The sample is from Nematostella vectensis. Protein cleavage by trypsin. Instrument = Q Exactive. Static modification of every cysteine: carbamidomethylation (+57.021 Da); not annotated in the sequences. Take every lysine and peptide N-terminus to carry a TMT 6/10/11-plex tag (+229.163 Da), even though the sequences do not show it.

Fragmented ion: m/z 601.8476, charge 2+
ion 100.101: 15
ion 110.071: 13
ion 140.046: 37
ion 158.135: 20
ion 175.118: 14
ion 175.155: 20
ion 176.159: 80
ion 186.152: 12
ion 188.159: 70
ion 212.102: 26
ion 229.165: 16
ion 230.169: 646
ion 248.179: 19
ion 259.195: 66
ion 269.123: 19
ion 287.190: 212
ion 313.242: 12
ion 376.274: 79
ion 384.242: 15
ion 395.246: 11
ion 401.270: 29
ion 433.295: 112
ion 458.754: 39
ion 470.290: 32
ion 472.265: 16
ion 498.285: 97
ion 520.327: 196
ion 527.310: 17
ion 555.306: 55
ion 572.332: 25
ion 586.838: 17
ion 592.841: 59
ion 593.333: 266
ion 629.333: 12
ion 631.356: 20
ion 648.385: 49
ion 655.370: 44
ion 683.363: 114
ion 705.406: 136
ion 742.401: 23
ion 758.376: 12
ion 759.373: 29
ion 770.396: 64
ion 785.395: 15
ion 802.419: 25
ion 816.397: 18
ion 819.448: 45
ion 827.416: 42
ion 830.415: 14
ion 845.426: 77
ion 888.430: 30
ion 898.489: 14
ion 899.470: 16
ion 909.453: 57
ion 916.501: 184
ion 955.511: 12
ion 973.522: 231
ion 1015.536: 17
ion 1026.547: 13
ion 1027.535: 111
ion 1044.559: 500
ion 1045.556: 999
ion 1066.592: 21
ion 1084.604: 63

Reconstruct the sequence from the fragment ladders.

The precursor's neutral mass is 1201.681 Da, given m/z 601.8476 and charge 2+.

Start at 19.018 (water plus a proton) and follow the y series from the C-terminus:
y1 376.274: +357.256 = K(+229.16)
y2 433.295: +57.021 = G
y3 520.327: +87.032 = S
y4 648.385: +128.058 = Q
y5 705.406: +57.021 = G
y6 819.448: +114.042 = N
y7 916.501: +97.053 = P
Interval from the last y ion to the full peptide (MH+): 286.19 = G with the terminal +229.16

Starting from a proton (1.007), the b series reads from the N-terminus:
b1 287.190: +286.183 = G with the terminal +229.16
b2 384.242: +97.052 = P
b3 498.285: +114.043 = N
b4 555.306: +57.021 = G
b5 683.363: +128.057 = Q
b6 770.396: +87.033 = S
b7 827.416: +57.020 = G
Last b -> MH+ - H2O (whole peptide): 357.26 = K(+229.16)

GPNGQSGK matches; calculated mass 1201.682 Da.

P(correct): 99%
Interpreted peaks:
230.169,whole tag
259.195,a1
269.123,int(PNG)
287.190,b1
376.274,y1
384.242,b2
433.295,y2
458.754,y7^2+
470.290,a3
498.285,b3
520.327,y3
527.310,a4
555.306,b4
592.841,p-H2O^2+
593.333,p-NH3^2+
631.356,y4-NH3
648.385,y4
655.370,a5
683.363,b5
705.406,y5
742.401,a6
770.396,b6
802.419,y6-NH3
819.448,y6
827.416,b7
898.489,y7-H2O
899.470,y7-NH3
916.501,y7